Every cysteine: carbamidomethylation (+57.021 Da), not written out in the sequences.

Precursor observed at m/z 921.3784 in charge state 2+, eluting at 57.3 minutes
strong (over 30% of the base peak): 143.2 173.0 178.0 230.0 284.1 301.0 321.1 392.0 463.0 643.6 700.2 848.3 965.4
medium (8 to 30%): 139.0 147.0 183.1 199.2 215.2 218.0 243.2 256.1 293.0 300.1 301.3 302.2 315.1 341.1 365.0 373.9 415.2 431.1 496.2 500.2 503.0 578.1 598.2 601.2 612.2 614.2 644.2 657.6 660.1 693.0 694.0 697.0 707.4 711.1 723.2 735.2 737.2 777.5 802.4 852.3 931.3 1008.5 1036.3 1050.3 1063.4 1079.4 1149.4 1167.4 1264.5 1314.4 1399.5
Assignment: CCAADDKEGCFLLEGP - 99%
Calculated monoisotopic mass: 1840.7430 Da; Precursor mass error: -0.4 ppm; Intensity explained: 33%; Backbone bonds with an ion: 9 of 15; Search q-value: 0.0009; Cleavage: one end was not made by the enzyme; Order not shown by the fragments: K7-C10, L13-E14, G15-P16
Ions assigned: {"173.0": "y2", "392.0": "b3", "321.1": "b2", "284.1": "y3-H2O", "463.0": "b4", "1314.4": "b11", "415.2": "y4", "1399.5": "a12", "293.0": "a2", "578.1": "b5", "1149.4": "y10", "1167.4": "b10", "693.0": "b6", "373.9": "b3-H2O", "1264.5": "y11"}

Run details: Digested with trypsin. The fragmentation method was HCD. Expect fragment mass errors of up to 0.5 m/z.